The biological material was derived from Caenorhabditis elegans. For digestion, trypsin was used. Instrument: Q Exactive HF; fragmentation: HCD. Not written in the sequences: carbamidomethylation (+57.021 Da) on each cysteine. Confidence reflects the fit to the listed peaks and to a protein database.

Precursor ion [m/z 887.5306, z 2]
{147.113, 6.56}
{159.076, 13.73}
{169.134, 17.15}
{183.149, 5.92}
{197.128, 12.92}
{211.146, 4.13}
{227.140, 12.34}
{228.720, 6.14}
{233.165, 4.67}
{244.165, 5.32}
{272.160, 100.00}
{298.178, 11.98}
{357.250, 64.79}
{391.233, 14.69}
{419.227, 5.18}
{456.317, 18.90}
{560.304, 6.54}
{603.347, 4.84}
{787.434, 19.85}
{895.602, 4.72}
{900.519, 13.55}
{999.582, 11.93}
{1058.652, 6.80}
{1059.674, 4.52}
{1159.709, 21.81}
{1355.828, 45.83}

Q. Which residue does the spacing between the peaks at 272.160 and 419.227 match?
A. For a gap of 147.067, the match is phenylalanine (F), with residue mass 147.068.

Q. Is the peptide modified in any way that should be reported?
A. Nope.

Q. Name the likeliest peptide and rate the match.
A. TGLFPVTYVQVLVPLK - secure, 99%

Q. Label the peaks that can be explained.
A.
147.113,y1
159.076,b2
169.134,PV-CO internal
183.149,PL-CO internal
197.128,PV internal
211.146,PL internal
244.165,a3
272.160,b3
298.178,PVT internal
357.250,y3
391.233,a4
419.227,b4
456.317,y4
560.304,PVTYV internal
895.602,y8
1058.652,y9
1159.709,y10
1355.828,y12